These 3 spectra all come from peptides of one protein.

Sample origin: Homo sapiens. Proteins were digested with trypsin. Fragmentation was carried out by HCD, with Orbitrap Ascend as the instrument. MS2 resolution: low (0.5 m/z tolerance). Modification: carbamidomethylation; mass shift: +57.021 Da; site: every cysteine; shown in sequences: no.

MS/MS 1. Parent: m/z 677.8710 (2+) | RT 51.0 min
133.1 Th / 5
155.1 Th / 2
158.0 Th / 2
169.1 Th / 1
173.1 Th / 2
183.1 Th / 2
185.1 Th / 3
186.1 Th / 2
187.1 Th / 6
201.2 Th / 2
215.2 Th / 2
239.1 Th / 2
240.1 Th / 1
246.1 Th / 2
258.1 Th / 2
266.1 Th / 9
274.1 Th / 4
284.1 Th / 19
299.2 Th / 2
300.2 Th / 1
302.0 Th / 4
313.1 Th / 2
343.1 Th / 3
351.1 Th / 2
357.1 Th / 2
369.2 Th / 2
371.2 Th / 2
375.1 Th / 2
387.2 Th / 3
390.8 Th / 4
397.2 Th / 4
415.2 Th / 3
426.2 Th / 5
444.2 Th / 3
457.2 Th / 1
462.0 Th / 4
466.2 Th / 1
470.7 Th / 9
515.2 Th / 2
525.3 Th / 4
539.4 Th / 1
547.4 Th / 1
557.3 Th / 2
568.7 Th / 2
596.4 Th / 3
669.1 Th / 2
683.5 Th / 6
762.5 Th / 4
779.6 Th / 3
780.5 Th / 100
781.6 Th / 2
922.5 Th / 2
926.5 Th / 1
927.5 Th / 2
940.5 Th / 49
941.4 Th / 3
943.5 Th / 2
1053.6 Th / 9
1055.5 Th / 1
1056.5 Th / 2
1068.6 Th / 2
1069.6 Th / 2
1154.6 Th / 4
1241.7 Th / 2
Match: LSTLCPSAVLQR(+10.01) [0.99]
Ion assignments: a2 173.1; b2-H2O 183.1; y1 185.1; a3 274.1; b3-H2O 284.1; b3 302.0; y2 313.1; a4 387.2; y7²⁺ 390.8; b4-H2O 397.2; b4 415.2; y3 426.2; y8²⁺ 470.7; y4 525.3; y5 596.4; y6 683.5; y7-H2O 762.5; y7 780.5; y7 13C 781.6; y8-H2O 922.5; y8 940.5; y8 13C 941.4; y9 1053.6; y10 1154.6; y11 1241.7

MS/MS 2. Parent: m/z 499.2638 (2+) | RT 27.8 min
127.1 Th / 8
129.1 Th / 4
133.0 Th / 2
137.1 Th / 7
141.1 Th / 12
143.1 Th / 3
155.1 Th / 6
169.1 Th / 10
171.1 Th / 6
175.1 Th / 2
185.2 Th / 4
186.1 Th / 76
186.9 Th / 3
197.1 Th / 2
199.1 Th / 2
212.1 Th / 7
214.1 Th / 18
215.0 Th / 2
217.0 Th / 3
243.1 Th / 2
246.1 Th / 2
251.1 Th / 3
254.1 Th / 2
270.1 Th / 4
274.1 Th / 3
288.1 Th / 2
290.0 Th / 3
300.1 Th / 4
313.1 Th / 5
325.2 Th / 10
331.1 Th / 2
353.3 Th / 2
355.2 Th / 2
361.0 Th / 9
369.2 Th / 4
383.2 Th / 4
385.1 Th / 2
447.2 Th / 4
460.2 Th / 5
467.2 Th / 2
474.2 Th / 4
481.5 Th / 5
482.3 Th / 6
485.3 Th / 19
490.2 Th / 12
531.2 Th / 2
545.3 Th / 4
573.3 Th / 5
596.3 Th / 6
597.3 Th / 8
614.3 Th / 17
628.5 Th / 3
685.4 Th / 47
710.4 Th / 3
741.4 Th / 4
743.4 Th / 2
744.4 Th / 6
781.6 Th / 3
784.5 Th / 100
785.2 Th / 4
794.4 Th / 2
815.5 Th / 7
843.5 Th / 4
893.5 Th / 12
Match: NVVAECLGK(+8.01) [0.99]
Ion assignments: y1-H2O 137.1; y1 155.1; a2 186.1; b2-NH3 197.1; y2 212.1; b2 214.1; b3 313.1; y3 325.2; y4 485.3; p-H2O²⁺ 490.2; y5-H2O 596.3; y5-NH3 597.3; y5 614.3; y6 685.4; y7 784.5; b8 843.5

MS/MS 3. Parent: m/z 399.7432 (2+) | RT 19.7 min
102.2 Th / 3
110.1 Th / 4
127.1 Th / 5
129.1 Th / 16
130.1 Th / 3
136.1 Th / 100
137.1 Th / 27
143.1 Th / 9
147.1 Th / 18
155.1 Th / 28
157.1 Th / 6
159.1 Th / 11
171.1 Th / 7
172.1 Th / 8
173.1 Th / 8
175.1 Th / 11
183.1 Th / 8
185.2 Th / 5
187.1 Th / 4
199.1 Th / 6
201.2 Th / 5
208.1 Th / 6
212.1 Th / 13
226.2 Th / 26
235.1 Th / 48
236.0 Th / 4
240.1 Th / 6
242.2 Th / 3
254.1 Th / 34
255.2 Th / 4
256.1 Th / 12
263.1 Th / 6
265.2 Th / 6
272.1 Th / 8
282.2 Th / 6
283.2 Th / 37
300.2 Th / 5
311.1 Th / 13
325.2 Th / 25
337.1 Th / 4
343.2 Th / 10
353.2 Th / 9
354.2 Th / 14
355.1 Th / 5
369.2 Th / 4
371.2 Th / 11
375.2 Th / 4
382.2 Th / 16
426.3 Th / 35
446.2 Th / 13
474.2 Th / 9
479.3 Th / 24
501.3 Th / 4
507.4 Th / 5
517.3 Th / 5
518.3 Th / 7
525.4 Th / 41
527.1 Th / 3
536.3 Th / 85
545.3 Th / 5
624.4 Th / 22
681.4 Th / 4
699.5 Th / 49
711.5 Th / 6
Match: SSVVTAVK(+8.01) [0.99]
Ion assignments: a2 147.1; y1 155.1; b2-H2O 157.1; b2 175.1; y2 254.1; b3-H2O 256.1; y3 325.2; y4 426.3; b5 474.2; y5-H2O 507.4; a6 517.3; y5 525.4; b6 545.3; y6 624.4; y7 711.5

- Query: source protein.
  Cullin-associated NEDD8-dissociated protein 1 (CAND1, Q86VP6).

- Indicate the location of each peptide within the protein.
  NVVAECLGK (949-957), SSVVTAVK (983-990), LSTLCPSAVLQR (1130-1141).

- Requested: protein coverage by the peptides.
  Of the 1230 residues in the protein, the peptides cover 29, or 2%.